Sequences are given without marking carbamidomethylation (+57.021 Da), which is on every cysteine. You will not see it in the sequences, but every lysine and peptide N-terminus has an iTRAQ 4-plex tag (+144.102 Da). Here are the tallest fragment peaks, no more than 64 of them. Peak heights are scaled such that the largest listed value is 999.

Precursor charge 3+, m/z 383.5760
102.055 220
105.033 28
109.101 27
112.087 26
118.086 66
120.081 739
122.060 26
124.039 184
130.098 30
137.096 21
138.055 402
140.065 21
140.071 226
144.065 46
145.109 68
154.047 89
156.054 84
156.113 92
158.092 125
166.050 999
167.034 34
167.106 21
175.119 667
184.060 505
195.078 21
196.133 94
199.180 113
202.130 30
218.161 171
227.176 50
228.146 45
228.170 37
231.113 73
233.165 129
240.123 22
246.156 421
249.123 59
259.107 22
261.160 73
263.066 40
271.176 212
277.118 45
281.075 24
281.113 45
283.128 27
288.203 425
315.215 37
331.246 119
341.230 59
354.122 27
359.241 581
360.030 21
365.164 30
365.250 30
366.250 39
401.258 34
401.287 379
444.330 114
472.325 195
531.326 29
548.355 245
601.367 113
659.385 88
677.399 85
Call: TLIEFLLR, very high
Mods: only the fixed ones; Calculated monoisotopic mass: 1147.7087 Da; Explained intensity: 61%; Bonds covered: 7 of 7; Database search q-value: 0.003; Species: Mus musculus; Observed mass: 1147.706 Da
Ion assignments:
120.081,immonium F
175.119,y1
359.241,b2
288.203,y2
246.156,b1
401.287,y3
548.355,y4
102.055,immonium E
271.176,y2-NH3
472.325,b3
218.161,a1
233.165,int(FL-CO)
158.092,y1-NH3
331.246,a2
444.330,a3
199.180,int(LI-CO)
601.367,b4
659.385,y5-H2O
677.399,y5
261.160,int(FL)
145.109,cleaved tag
249.123,int(EF-CO)
341.230,b2-H2O
227.176,int(LI)
277.118,int(EF)
531.326,y4-NH3
112.087,immonium R-NH3
259.107,int(EF-H2O)

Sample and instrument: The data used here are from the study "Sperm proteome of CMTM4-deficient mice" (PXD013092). Source organism: Mus musculus. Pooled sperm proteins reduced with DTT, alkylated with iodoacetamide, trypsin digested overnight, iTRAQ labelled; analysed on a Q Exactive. Sample details: material: sperm; itraq mix: Cmtm4 knockout and wild type. Cleaved with trypsin. The peptides were measured on Q Exactive.